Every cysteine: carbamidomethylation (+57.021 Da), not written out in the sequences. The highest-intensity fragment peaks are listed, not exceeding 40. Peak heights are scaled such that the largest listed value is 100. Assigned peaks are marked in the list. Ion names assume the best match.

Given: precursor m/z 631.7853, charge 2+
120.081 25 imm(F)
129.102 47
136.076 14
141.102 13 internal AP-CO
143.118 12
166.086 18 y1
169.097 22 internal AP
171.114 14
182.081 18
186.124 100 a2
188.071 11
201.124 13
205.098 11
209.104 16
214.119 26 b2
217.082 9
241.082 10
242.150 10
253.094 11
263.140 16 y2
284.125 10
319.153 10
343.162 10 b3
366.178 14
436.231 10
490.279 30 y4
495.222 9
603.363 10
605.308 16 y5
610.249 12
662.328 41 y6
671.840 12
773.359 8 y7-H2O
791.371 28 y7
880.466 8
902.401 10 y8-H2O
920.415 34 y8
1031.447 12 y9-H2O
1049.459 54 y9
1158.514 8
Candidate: NVEEEGDRAPF
Posterior probability: 99%
Other contenders: n/a
PTMs: none
Matched intensity: 61%
Cleavages seen: 8 of 10
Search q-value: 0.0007
Protein: Large ribosomal subunit protein uL18 (rpl-5, P49405)
Location: 131-141
Species: Caenorhabditis elegans
Precursor neutral mass: 1261.556 Da

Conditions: Source species: Caenorhabditis elegans. The sample: strain: syp-4::ha(ie29); gfp::cosa-1(meIs8); genotype: HA-tagged SYP-4, GFP-tagged COSA-1; material: meiotic nuclei from germline; time: young adult (48 hours after L1); medium: peptone-enriched nematode growth medium with E. coli OP50; treatment: bait: anti-HA antibody (SYP-4::HA); extract: anti-HA immunoprecipitation, in-gel digestion. Digested with chymotrypsin.